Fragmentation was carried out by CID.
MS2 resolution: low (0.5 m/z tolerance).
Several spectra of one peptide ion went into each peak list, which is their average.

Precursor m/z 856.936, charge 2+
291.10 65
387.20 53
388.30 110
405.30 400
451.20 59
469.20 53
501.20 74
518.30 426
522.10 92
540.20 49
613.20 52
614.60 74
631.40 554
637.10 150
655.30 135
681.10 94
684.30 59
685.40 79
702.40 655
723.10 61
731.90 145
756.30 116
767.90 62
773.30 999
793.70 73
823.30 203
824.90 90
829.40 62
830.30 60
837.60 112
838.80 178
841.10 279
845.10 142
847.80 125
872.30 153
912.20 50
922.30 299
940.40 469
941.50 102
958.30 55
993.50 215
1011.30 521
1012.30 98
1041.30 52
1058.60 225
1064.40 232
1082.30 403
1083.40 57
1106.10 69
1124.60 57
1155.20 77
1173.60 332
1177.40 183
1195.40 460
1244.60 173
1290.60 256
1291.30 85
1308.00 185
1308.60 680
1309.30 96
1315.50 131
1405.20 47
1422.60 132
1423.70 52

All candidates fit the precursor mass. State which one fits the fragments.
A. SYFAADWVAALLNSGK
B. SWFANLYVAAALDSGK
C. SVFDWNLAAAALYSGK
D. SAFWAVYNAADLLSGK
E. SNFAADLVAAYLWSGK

A

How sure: very strong
What each peak is: y8 (773.30), b12 (1308.60), y7 (702.40), y6 (631.40), b9 (1011.30), b8 (940.40), b11 (1195.40), y5 (518.30), b10 (1082.30), y4 (405.30), y11 (1173.60), b8-H2O (922.30), b7 (841.10), b12-H2O (1290.60), b10-H2O (1064.40), y10 (1058.60), b9-H2O (993.50), b7-H2O (823.30), b11-H2O (1177.40), y12 (1244.60), y9 (872.30), b6-H2O (637.10), y14++ (731.90), b6 (655.30), b13 (1422.60), y13 (1315.50), parent-H2O++ (847.80), y8-NH3 (756.30), b8 13C (941.50), b9 13C (1012.30), b5-H2O (522.10), y7-NH3 (685.40), y5-NH3 (501.20), y3 (291.10), y7-H2O (684.30), b4-H2O (451.20), b10 13C (1083.40), b4 (469.20), y6-H2O (613.20), b13 13C (1423.70), b5 (540.20)